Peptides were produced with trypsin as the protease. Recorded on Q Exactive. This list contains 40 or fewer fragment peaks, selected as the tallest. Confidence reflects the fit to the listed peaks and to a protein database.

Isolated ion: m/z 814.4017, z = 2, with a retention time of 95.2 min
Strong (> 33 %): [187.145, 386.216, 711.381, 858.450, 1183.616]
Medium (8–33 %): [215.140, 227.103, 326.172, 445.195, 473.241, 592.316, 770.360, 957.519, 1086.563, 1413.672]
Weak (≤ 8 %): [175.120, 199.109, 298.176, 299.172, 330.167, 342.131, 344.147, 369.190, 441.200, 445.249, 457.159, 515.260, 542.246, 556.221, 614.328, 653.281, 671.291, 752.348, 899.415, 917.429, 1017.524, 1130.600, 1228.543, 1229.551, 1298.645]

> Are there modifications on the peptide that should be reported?
No reportable modification.

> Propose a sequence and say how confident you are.
TLDDPEVFPVEPGGR
Confidence in the match: 99%

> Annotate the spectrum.
y1: 175.120
y4: 386.216
y5: 515.260
y6: 614.328
y7: 711.381
y8: 858.450
y9: 957.519
y10: 1086.563
y11: 1183.616
y11^2: 592.316
y12: 1298.645
y13: 1413.672
b2: 215.140
b3: 330.167
b4: 445.195
b5: 542.246
b6: 671.291
b7: 770.360
b8: 917.429
y4-NH3: 369.190
b6-H2O: 653.281
b7-H2O: 752.348
b8-H2O: 899.415
a2: 187.145
int(PE-CO): 199.109
int(PE): 227.103
int(PEV): 326.172
int(DPE): 342.131
int(LDD): 344.147
int(LDDP): 441.200
int(DDPE): 457.159
int(PEVF): 473.241